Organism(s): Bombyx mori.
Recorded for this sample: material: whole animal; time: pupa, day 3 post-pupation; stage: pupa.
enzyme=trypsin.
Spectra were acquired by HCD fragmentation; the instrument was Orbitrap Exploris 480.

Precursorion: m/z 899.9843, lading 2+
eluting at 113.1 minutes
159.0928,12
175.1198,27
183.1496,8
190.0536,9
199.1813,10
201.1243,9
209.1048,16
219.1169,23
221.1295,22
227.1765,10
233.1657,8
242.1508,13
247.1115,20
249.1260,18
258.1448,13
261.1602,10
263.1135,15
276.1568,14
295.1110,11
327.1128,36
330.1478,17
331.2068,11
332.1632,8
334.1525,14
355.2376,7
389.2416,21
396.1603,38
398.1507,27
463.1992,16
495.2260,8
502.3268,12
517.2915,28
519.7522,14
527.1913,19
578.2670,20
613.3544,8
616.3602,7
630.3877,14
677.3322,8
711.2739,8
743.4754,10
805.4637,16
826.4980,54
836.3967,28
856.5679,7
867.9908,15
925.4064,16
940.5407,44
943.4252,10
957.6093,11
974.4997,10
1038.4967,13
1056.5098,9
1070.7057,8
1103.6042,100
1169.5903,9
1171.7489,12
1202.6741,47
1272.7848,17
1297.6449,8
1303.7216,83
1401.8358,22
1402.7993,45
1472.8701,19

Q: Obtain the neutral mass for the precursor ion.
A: The calculation (m/z − 1.00728) × 2 returns 1797.954 Da.

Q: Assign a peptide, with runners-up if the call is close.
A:
  (ac)-M(ox)HAETTLTLIQILEK (99%)

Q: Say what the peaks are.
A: 190.05 is b1+ | 258.14 is y2-H2O+ | 263.11 is b2-CH4SO+ | 276.16 is y2+ | 327.11 is b2+ | 334.15 is b3-CH4SO+ | 355.24 is internal LIQ | 389.24 is y3+ | 398.15 is b3+ | 463.20 is b4-CH4SO+ | 502.33 is y4+ | 519.75 is b9-H2O++ | 527.19 is b4+ | 613.35 is y5-NH3+ | 630.39 is y5+ | 711.27 is b6-H2O+ | 743.48 is y6+ | 805.46 is y14++ | 856.57 is y7+ | 867.99 is precursor-CH4SO++ | 925.41 is b8-H2O+ | 943.43 is b8+ | 957.61 is y8+ | 1038.50 is b9-H2O+ | 1056.51 is b9+ | 1070.71 is y9+ | 1169.59 is b10+ | 1171.75 is y10+ | 1272.78 is y11+ | 1297.64 is b11+ | 1401.84 is y12+ | 1472.87 is y13+

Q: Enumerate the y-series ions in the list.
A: y2, y3, y4, y5, y6, y7, y8, y9, y10, y11, y12, y13 and y14.

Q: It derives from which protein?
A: Importin N-terminal domain-containing protein (A0A8R2R6G2), residues 1 to 15; it is shared, with other genes numbering 1.